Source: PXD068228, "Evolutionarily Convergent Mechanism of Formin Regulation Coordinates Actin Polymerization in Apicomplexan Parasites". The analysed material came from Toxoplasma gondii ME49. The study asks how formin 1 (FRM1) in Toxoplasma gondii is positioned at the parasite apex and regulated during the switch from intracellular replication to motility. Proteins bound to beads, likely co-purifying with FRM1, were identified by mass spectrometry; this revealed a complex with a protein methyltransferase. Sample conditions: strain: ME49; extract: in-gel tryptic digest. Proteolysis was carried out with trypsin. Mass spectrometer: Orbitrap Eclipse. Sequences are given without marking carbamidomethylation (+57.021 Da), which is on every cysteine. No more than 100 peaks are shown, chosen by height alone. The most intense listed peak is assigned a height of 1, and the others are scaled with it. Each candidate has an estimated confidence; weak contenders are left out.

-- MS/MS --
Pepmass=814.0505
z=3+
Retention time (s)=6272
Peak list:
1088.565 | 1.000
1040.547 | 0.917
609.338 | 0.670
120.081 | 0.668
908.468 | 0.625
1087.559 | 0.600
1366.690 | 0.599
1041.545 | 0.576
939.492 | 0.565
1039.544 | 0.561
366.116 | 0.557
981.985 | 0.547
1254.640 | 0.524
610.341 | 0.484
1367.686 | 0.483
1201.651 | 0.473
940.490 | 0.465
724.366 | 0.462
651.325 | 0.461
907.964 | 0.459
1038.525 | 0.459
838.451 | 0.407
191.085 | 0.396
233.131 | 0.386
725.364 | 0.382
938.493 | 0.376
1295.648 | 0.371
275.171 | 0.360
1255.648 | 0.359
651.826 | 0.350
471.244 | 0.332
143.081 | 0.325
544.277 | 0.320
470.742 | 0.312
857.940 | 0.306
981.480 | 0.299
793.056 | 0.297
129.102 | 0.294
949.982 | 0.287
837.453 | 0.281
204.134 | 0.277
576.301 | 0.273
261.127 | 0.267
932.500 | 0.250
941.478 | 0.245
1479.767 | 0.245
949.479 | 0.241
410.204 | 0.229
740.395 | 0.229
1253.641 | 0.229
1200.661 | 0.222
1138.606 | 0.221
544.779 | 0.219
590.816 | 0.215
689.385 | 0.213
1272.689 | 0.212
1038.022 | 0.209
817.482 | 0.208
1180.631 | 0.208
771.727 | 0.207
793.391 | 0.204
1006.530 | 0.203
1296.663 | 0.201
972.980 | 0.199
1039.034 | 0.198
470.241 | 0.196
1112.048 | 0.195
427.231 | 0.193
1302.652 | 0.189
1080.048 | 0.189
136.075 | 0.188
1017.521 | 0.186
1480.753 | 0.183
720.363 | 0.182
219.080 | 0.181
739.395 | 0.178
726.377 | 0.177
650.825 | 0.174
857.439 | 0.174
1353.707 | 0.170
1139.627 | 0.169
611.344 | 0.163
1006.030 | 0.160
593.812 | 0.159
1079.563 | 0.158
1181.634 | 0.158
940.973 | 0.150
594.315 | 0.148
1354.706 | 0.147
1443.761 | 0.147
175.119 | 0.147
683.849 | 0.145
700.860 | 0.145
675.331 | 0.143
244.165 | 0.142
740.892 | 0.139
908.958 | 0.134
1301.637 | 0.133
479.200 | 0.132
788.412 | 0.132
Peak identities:
mz,ion
204.134,y2 +GK
275.171,y3 +A
576.301,y6 +ATE
689.385,y7 +I
817.482,y8 +K
932.500,y9 +D
1079.563,y10 +F
1180.631,y11 +T
590.816,y11^2+
1295.648,y12 +D
1366.690,y13 +A
683.849,y13^2+
1479.767,y14 +I
740.395,y14^2+
857.439,y16^2+ +SF
907.964,y17^2+ +T
981.480,y18^2+ +M[Oxidation]
1038.022,y19^2+ +I
219.080,b2 +SM
366.116,b3 +M[Oxidation]
479.200,b4 +I
129.102,y1-H2O
675.331,y13-NH3^2+
949.479,y18-CH4SO^2+
972.980,y18-NH3^2+
1006.030,y19-CH4SO^2+
191.085,a2
120.081,imm(F)
740.892,y14^2+ isotope
857.940,y16^2+ isotope
908.468,y17^2+ isotope
949.982,y18-CH4SO^2+ isotope
981.985,y18^2+ isotope
1006.530,y19-CH4SO^2+ isotope
1038.525,y19^2+ isotope
1039.034,y19^2+ 2nd isotope
1181.634,y11 isotope
1367.686,y13 isotope
Peptide matches:
#1 SMM[Oxidation]IM[Oxidation]TSFIADTFDKIATEAGK [confident]
Elemental formula: C105H170N24O36S3; Calculated monoisotopic mass: 2439.1372 Da; Intensity explained: 38%; Precursor neutral mass: 2439.130 Da; Residues whose order the peaks leave open: S1-M2, S7-F8, A17-E19, G21-K22
Another precursor seems to contribute: KCHSLIEAFVDVTTLDGYTLR/3 at m/z 813.42, with y1 175.119, y5 609.338, y6 724.366, b6 739.395, y7 837.453, y8 938.493, y9 1039.544, y10 1138.606, y11 1253.641